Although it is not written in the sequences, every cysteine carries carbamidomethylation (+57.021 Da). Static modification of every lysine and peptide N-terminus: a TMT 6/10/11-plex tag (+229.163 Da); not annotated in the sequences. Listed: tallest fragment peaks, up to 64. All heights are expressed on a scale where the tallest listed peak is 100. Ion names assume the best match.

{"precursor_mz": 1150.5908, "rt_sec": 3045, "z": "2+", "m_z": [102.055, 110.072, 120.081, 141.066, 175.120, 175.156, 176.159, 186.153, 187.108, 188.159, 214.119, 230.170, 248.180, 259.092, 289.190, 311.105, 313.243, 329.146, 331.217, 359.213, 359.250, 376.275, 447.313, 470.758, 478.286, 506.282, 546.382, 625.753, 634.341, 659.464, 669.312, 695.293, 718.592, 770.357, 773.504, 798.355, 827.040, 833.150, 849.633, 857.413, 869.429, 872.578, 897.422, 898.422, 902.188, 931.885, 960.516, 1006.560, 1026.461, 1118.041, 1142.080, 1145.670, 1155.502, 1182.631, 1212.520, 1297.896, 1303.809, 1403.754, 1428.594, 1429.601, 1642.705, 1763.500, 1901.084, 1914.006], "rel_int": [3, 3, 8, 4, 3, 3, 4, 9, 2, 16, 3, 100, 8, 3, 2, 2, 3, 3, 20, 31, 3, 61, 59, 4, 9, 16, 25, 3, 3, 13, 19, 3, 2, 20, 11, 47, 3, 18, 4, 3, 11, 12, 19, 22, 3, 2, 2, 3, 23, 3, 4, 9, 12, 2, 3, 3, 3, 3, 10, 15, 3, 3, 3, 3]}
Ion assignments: y1+ +K (376.28) | y2+ +A (447.31) | y3+ +V (546.38) | y4+ +I (659.46) | y5+ +N (773.50) | y6+ +V (872.58) | y9+ +GTD (1145.67) | y11+ +EE (1403.75) | b1+ +E (359.21) | b2+ +F (506.28) | b3+ +M[Dioxidation] (669.31) | b4+ +E (798.36) | b5+ +V (897.42) | b6+ +E (1026.46) | b7+ +E (1155.50) | b8+ +G (1212.52) | b10+ +TD (1428.59) | y1-NH3+ (359.25) | a1+ (331.22) | a2+ (478.29) | a4+ (770.36) | a5+ (869.43) | parent-NH3++ (1142.08) | internal VN (214.12) | internal EE (259.09) | internal FM[Dioxidation] (311.11) | internal DVN (329.15) | imm(E) (102.06) | imm(F) (120.08) | whole tag (230.17) | b5+ isotope (898.42) | b10+ isotope (1429.60)
Rank 1: EFM[Dioxidation]EVEEGTDVNIVAK
Match probability: 0.90
Calculated mass: 2299.1659 Da
Mass error: +0.5 ppm
Share of listed intensity explained: 82%
Backbone bonds with an ion: 14 of 15
Source protein: Titin (Ttn, A2ASS6)
Residues: 17913-17928
Organism: Mus musculus
Neutral mass: 2299.167 Da
Stretches of unproven order: T9-D10

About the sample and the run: The biological material was derived from Mus musculus. The sample: strain: C57BL/6 background; material: tibialis anterior muscle; health: mixed: healthy and Duchenne muscular dystrophy models; time: 16 weeks of age; multiplexed genotypes: wild type, mdx, mdx52 (3 mice each); fraction: IEF fraction 10. Digestion was done with trypsin. Measured on Q Exactive (HCD).